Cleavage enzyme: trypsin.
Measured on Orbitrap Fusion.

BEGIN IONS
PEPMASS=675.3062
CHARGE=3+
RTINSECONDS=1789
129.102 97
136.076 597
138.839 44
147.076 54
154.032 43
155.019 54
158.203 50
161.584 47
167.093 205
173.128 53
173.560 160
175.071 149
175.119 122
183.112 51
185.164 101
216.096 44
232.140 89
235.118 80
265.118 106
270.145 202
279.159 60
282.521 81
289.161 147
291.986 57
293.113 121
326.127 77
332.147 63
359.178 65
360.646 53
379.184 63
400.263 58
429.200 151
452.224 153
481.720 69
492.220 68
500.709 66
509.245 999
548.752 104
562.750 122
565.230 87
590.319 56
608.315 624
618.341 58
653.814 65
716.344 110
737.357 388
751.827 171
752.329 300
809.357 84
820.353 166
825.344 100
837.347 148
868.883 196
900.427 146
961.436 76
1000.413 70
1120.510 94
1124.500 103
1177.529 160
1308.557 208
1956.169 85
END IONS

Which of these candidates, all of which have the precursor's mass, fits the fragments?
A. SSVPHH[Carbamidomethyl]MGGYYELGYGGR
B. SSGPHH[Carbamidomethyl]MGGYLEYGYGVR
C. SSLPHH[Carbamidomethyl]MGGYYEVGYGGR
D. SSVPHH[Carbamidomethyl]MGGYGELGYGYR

C = SSLPHH[Carbamidomethyl]MGGYYEVGYGGR.

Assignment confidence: 0.85
Peaks accounted for:
y1: 175.119
y2: 232.140
y3: 289.161
y4: 452.224
y5: 509.245
y6: 608.315
y7: 737.357
y8: 900.427
y10: 1120.510
y11: 1177.529
y12: 1308.557
y13 2+: 751.827
y14 2+: 820.353
y15 2+: 868.883
b2: 175.071
b6: 716.344
b9: 961.436
b10: 1124.500
b10 2+: 562.750
y5-NH3: 492.220
b3-H2O: 270.145
a2: 147.076
internal PH: 235.118
internal YE-CO: 265.118
internal YE: 293.113
internal H[Carbamidomethyl]M: 326.127
internal HH[Carbamidomethyl]: 332.147
internal PHH[Carbamidomethyl]: 429.200
Imm-Y: 136.076
y13 2+ iso1: 752.329